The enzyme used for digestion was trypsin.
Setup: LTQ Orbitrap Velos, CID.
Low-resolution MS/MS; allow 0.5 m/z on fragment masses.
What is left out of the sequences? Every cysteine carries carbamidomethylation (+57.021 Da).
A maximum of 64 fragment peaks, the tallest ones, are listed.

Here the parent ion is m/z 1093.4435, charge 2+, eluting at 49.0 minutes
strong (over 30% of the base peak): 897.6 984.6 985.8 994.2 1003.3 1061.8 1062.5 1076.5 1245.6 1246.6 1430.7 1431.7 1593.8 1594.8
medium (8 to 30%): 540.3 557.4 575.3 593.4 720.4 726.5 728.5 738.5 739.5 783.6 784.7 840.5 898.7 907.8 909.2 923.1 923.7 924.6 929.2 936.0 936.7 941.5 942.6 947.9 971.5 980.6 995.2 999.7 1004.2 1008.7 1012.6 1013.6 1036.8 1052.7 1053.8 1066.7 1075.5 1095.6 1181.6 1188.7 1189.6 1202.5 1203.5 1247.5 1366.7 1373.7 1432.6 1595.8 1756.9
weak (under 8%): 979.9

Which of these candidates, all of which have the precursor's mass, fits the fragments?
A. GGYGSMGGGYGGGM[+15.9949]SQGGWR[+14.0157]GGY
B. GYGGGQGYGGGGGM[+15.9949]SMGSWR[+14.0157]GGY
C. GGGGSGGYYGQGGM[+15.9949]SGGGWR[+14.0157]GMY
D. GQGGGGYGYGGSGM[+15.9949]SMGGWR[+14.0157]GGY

Option C. Totals of matched b and y ions: 3 for A, 3 for B, 21 for C and 5 for D.

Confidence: high, 99%
Assigned peaks: y4 (540.3), y5 (726.5), y6 (783.6), y7 (840.5), y8 (897.6), y9 (984.6), y11 (1188.7), y12 (1245.6), y13 (1373.7), y14 (1430.7), y15 (1593.8), y16 (1756.9), y17 2+ (907.8), y18 2+ (936.0), y19 2+ (979.9), y21 2+ (1036.8), b8 (593.4), b11 (941.5), b14 (1202.5), b20 2+ (909.2), b22 2+ (1003.3), b8-H2O (575.3), b9-H2O (738.5), b12-H2O (980.6), a9 (728.5), b9-H2O isotope (739.5), y8 isotope (898.7), b11 isotope (942.6), y11 isotope (1189.6), b14 isotope (1203.5), y12 isotope (1246.6), y14 isotope (1431.7), y15 isotope (1594.8)